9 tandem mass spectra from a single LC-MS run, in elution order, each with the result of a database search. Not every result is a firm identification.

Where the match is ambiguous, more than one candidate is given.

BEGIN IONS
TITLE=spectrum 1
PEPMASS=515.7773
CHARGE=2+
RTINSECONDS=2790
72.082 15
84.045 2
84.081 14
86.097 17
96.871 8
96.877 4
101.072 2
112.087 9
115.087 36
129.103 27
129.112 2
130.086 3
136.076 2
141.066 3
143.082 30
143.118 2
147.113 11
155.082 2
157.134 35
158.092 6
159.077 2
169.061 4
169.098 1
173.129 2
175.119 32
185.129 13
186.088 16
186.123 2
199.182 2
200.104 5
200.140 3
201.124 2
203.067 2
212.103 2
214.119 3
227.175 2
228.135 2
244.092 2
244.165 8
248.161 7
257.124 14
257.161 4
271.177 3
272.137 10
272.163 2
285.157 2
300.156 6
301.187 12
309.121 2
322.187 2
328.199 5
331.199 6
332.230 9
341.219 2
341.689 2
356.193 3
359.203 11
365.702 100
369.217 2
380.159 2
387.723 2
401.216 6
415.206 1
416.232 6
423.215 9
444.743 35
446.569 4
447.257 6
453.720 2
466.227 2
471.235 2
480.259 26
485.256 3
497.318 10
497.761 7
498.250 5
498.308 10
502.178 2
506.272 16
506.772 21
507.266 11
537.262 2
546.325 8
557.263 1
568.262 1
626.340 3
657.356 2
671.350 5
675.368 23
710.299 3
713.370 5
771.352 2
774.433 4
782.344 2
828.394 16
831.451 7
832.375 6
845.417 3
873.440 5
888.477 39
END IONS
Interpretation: AAGGVEVDGKK (prob. 90%)
Precursor error: -5.3 ppm; Explained intensity: 45%; Bonds covered: 9 of 10
Peaks accounted for: 888.477: y9, 115.087: a2, 444.743: y9 2+, 143.082: b2, 129.103: y1-H2O, 480.259: y10 2+, 675.368: y6, 506.772: precursor-H2O 2+, 186.088: int(AGG), 72.082: Imm-V, 257.124: b4, 84.081: Imm-K-NH3, 147.113: y1, 507.266: precursor-NH3 2+, 332.230: y3, 546.325: y5, 831.451: y8, 447.257: y4, 416.232: y8 2+, 200.104: b3, 328.199: a5, 774.433: y7, 214.119: int(GGV), 356.193: b5, 130.086: y1-NH3, 657.356: y6-H2O, 285.157: int(AGGV), 387.723: y7 2+, 84.045: Imm-E-H2O

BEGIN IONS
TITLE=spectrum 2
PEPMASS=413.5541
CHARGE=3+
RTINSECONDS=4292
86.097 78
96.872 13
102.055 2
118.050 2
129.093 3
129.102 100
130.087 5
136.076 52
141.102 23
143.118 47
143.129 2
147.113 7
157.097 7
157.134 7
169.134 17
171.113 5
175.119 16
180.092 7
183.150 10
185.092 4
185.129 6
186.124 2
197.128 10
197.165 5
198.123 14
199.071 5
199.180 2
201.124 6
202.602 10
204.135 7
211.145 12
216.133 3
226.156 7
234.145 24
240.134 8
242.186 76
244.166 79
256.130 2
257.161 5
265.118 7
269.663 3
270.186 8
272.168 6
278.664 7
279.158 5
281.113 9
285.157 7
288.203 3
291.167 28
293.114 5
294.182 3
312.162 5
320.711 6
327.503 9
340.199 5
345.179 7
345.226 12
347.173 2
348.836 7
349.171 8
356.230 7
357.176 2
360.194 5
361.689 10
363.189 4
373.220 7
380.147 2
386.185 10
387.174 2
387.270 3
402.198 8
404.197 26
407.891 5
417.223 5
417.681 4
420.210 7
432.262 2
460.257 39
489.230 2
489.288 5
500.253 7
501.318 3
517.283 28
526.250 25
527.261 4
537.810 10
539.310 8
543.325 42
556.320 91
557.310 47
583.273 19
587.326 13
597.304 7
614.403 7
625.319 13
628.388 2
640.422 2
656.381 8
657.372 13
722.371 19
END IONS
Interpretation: (+57.02)-KAM(+15.99)LPVYESK (prob. 70%) / K(+57.02)AM(+15.99)LPVYESK (prob. 20%)
Peaks accounted for (first sequence): 129.102: y1-H2O, 86.097: Imm-L/I, 136.076: Imm-Y, 517.283: b4, 404.197: b3, 526.250: y4, 234.145: y2, 722.371: y6, 625.319: y5, 202.602: b3 2+, 361.689: y6 2+, 386.185: b3-H2O, 240.134: b2-NH3, 345.179: y3-H2O, 147.113: y1, 500.253: b4-NH3, 597.304: b5-NH3, 257.161: b2, 489.288: a4, 340.199: b3-CH4SO, 279.158: y7 3+, 360.194: int(PVY), 130.087: y1-NH3, 363.189: y3, 216.133: y2-H2O, 186.124: b1, 380.147: int(YES), 102.055: Imm-E, 387.174: b3-NH3

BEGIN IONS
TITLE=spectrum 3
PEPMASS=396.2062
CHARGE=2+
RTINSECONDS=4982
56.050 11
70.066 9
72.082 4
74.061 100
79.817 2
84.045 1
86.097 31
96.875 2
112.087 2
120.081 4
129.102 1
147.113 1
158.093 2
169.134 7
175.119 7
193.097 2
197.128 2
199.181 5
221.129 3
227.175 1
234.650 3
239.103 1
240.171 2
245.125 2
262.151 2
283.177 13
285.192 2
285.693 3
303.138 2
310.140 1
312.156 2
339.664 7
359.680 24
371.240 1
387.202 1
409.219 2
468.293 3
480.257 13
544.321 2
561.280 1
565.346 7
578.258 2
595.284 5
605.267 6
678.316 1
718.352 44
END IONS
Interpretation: IPDGFSR (prob. 55%) / ILMDGSR (prob. 5%)
Peaks accounted for (first sequence): 86.097: Imm-L/I, 70.066: Imm-P, 339.664: y6 2+, 175.119: y1, 120.081: Imm-F, 245.125: y2-NH3, 409.219: y3, 158.093: y1-NH3, 262.151: y2, 112.087: Imm-R-NH3, 387.202: precursor-H2O 2+, 678.316: y6

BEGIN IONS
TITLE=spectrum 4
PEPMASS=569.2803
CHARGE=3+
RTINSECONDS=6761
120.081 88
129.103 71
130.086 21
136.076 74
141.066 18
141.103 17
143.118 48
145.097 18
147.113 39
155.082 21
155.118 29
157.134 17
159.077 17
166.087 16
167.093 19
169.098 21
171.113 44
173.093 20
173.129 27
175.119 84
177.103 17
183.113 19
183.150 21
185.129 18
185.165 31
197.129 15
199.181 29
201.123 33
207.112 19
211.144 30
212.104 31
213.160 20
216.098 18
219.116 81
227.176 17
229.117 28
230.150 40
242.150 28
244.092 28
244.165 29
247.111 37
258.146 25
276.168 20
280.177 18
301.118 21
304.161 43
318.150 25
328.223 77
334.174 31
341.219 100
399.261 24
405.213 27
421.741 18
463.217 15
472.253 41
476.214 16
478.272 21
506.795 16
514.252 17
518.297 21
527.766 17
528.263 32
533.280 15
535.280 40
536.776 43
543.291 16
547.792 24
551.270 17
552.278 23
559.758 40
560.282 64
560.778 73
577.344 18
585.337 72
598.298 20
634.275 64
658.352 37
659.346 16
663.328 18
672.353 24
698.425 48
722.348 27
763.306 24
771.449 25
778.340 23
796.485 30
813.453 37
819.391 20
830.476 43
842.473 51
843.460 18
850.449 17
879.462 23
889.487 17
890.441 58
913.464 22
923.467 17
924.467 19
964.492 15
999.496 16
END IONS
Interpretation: RSLDLLDQEGTGDER as its M+2 isotope (prob. 90%)
Explained intensity: 15%; Bonds covered: 8 of 14
Peaks accounted for: 175.119: y1, 585.337: b5, 634.275: y6, 698.425: b6, 304.161: y2, 472.253: b4, 813.453: b7, 722.348: y13-NH3 2+, 924.467: b8-NH3, 476.214: y4

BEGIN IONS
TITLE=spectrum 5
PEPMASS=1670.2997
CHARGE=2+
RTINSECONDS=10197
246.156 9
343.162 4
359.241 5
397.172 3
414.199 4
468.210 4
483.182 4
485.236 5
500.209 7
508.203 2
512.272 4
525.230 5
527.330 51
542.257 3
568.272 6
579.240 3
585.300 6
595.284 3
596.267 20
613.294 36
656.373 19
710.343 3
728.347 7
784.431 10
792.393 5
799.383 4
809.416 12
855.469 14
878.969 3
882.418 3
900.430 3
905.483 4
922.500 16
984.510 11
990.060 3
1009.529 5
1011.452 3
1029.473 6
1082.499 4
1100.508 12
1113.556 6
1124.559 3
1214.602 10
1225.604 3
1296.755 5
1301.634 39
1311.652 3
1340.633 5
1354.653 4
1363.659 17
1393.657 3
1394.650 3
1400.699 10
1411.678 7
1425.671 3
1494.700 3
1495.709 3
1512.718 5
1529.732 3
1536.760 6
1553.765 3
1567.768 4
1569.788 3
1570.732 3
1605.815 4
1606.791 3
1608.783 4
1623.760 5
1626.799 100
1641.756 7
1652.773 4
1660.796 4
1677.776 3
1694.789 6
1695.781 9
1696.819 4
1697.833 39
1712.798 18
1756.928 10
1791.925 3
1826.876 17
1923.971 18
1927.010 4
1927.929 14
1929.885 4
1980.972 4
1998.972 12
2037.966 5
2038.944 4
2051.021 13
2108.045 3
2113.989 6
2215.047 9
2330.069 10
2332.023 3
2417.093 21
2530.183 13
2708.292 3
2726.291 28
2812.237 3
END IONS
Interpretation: AAQDNLPVLSDTDATEAPEVSTEEAQEPALAR as its M+1 isotope (prob. 99%)
Explained intensity: 77%; Bonds covered: 25 of 31
Peaks accounted for: 1626.799: y15, 527.330: y5, 1301.634: y12, 1697.833: y16, 613.294: b6, 2726.291: y26, 2417.093: y23, 596.267: b6-NH3, 656.373: y6, 1712.798: b17, 1363.659: y26 2+, 1826.876: y17, 922.500: b9, 1927.929: y18, 855.469: y8, 2530.183: y24, 1998.972: y19, 809.416: b8, 984.510: y9, 784.431: y7, 1214.602: y11, 1400.699: y13, 2330.069: y22, 2215.047: y21, 246.156: y2, 1695.781: b17-NH3, 1641.756: b16, 1411.678: b14, 500.209: b5, 585.300: a6, 1694.789: b17-H2O, 2113.989: y20, 1113.556: y10, 359.241: y3, 2037.966: b20, 1340.633: b13, 1623.760: b16-H2O, 1009.529: b10, 792.393: b8-NH3, 1512.718: b15, 512.272: int(PVLSD), 483.182: b5-NH3, 1660.796: precursor-H2O 2+, 1354.653: y26-H2O 2+, 1608.783: y15-H2O, 343.162: int(DNL), 1124.559: b11, 710.343: b7, 1529.732: y14, 1495.709: b15-H2O iso1, 1394.650: b14-NH3, 1494.700: b15-H2O, 1225.604: b12, 2708.292: y26-H2O, 1393.657: b14-H2O, 595.284: b6-H2O

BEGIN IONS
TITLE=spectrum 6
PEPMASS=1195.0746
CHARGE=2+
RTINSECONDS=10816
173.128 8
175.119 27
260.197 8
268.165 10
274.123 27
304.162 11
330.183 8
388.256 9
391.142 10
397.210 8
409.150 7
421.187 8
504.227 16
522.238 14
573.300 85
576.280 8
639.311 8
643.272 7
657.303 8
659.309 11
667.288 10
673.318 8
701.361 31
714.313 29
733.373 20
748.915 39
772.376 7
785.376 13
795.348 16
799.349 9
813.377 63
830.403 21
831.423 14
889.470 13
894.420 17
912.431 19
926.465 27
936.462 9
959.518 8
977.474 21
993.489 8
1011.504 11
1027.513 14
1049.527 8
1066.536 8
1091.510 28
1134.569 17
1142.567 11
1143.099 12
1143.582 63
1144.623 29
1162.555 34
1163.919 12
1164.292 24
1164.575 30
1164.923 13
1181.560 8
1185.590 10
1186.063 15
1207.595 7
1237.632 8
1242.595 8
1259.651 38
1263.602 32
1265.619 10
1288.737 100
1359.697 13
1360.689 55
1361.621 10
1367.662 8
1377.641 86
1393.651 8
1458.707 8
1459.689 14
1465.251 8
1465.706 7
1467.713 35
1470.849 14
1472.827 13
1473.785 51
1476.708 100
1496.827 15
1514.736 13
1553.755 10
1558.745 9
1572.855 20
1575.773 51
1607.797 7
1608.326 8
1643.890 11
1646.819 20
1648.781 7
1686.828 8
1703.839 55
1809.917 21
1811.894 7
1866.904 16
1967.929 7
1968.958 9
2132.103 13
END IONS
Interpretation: LC(+57.02)FTYGAVVNTANFEQPTAER as its M+1 isotope (prob. 99%)
Explained intensity: 45%; Bonds covered: 17 of 20
Peaks accounted for: 1476.708: y13, 1377.641: y12, 573.300: y5, 813.377: y7-NH3, 1703.839: y16, 1575.773: y14, 1162.555: y10, 1263.602: y11, 701.361: y6, 1091.510: y9, 175.119: y1, 274.123: b2, 830.403: y7, 977.474: y8, 1646.819: y15, 912.431: b8, 894.420: b8-H2O, 1866.904: y17, 795.348: b7-H2O, 504.227: b4-H2O, 1186.063: precursor-NH3 2+, 522.238: b4, 1459.689: y13-NH3, 304.162: y2, 1011.504: b9, 667.288: b5-H2O, 1558.745: b14, 993.489: b9-H2O, 1458.707: y13-H2O, 1686.828: y16-NH3, 1393.651: b13-H2O, 421.187: b3, 1967.929: y18

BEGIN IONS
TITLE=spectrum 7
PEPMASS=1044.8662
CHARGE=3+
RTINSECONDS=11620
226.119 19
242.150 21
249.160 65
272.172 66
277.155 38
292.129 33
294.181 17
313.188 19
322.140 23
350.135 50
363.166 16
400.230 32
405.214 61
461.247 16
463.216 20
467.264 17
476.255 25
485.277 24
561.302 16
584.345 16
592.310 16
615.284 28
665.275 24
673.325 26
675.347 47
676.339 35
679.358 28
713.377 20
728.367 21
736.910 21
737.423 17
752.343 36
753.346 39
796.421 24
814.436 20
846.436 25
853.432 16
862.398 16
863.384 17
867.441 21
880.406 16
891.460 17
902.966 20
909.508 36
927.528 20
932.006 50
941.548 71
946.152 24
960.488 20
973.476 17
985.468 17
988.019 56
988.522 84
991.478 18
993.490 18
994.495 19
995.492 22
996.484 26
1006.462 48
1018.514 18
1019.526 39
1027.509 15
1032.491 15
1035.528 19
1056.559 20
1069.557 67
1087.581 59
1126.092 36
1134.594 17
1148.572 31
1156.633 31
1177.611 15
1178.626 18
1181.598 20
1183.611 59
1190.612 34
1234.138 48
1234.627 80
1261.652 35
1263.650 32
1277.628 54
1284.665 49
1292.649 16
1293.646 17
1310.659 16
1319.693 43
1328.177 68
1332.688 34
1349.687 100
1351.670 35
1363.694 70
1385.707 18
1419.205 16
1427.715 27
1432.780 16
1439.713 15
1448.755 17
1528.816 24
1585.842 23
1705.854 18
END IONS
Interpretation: IYQASTSELYGLVQEVPQKESTPFYPR as its M+2 isotope (prob. 99%)
Explained intensity: 43%; Bonds covered: 17 of 26
Peaks accounted for: 1349.687: y11, 988.522: y17 2+ iso1, 1234.627: y10-H2O, 1363.694: y24 2+, 1328.177: y23 2+, 1069.557: y18 2+, 272.172: y2, 249.160: a2, 405.214: b3, 988.019: y17 2+, 1284.665: y22 2+, 1234.138: y21 2+, 675.347: y11 2+, 277.155: b2, 1126.092: y19 2+, 1190.612: y20 2+, 679.358: y5, 1427.715: y25 2+, 996.484: y8, 476.255: b4, 995.492: b9 iso2, 867.441: y7, 463.216: int(ELYG), 902.966: y15 2+, 994.495: b9 iso1, 993.490: b9, 1705.854: y14, 863.384: b8-NH3, 1448.755: y12, 1419.205: y25-NH3 2+, 862.398: b8-H2O, 363.166: int(YQA), 880.406: b8, 853.432: y14 2+

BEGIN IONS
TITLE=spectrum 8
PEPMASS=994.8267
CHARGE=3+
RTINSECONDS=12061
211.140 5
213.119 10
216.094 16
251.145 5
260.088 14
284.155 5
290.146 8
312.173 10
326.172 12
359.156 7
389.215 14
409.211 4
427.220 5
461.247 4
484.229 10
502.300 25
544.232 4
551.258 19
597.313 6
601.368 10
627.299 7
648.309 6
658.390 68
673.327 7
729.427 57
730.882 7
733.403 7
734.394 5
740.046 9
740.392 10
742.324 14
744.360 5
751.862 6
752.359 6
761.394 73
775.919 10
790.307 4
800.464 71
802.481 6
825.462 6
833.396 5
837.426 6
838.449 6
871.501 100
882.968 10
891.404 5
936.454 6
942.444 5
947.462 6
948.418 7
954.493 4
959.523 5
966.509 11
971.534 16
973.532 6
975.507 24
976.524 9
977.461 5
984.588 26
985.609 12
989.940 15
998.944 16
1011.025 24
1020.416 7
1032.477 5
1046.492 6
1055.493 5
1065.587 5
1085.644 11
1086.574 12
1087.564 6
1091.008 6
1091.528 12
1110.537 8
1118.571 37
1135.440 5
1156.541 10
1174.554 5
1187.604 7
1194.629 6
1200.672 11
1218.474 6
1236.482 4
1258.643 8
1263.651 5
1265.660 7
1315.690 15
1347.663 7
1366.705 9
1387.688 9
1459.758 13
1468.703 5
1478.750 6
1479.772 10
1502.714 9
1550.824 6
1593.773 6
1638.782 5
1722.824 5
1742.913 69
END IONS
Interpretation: LHGDQPLPIDTAEDYDDTLAAAGVIVDR as its M+2 isotope (prob. 99%)
Explained intensity: 54%; Bonds covered: 20 of 27
Peaks accounted for: 871.501: y9, 761.394: b7, 800.464: y8, 658.390: y6, 729.427: y7, 984.588: y10, 502.300: y4, 551.258: b5, 971.534: b9, 998.944: b18 2+, 1315.690: y13, 989.940: b18-H2O 2+, 389.215: y3, 326.172: int(PID), 1200.672: y12, 1085.644: y11, 601.368: y5, 1502.714: b14, 1387.688: b13, 290.146: y2, 1110.537: y21 2+, 1258.643: b12, 1187.604: b11, 627.299: int(PIDTAE), 733.403: a7, 948.418: b17 2+, 730.882: y14-H2O 2+, 648.309: b6, 752.359: b14 2+ iso1, 1478.750: y14, 1593.773: y15, 1091.008: b20 2+, 751.862: b14 2+, 427.220: int(PIDT), 833.396: b15 2+, 1055.493: b19 2+, 1722.824: y16

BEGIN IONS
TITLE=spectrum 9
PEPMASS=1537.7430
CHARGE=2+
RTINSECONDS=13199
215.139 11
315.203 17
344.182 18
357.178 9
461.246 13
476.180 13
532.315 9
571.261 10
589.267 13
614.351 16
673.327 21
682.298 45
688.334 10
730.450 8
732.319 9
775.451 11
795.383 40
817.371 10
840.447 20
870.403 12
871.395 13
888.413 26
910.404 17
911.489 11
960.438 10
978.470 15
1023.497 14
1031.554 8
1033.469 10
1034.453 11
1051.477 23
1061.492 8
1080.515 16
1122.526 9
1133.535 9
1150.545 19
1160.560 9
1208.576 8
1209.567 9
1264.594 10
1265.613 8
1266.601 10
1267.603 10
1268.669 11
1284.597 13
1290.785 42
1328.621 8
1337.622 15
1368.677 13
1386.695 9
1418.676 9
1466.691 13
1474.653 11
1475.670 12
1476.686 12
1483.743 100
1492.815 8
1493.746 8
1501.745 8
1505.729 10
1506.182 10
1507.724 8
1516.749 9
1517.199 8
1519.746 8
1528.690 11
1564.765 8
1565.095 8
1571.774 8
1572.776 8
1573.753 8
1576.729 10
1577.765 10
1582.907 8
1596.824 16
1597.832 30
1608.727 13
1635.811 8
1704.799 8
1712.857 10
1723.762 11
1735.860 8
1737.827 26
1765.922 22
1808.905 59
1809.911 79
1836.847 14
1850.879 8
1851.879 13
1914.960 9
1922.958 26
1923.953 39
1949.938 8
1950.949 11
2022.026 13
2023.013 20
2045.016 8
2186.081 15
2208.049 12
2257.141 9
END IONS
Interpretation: TMNEIVEAYVNPDLPPEEWDTAQLVAK as its M+2 isotope (prob. 60%) / TMNEIVEAYVN(+0.98)PDLPPEEWDTAQLVAK as its M+1 isotope (prob. 25%)
Peaks accounted for (first sequence): 1483.743: y13, 1809.911: y16 iso1, 1808.905: y16, 1923.953: y17 iso1, 1597.832: y14 iso1, 1922.958: y17, 888.413: b8, 1051.477: b9, 2023.013: y18 iso1, 1150.545: b10, 1596.824: y14, 871.395: b8-NH3, 476.180: b4, 1466.691: y13-NH3, 1368.677: y12-H2O, 2022.026: y18, 589.267: b5, 870.403: b8-H2O, 1476.686: b13, 1034.453: b9-NH3, 1033.469: b9-H2O, 1264.594: b11, 817.371: b7, 571.261: b5-H2O, 688.334: b6, 1133.535: b10-NH3, 357.178: int(NEI), 1386.695: y12, 730.450: y7, 1031.554: y9

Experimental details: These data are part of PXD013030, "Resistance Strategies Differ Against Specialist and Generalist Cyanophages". Sample details: organism: Synechococcus; treatment: cyanophage infection. Protease used: trypsin. Acquired on Q Exactive with HCD.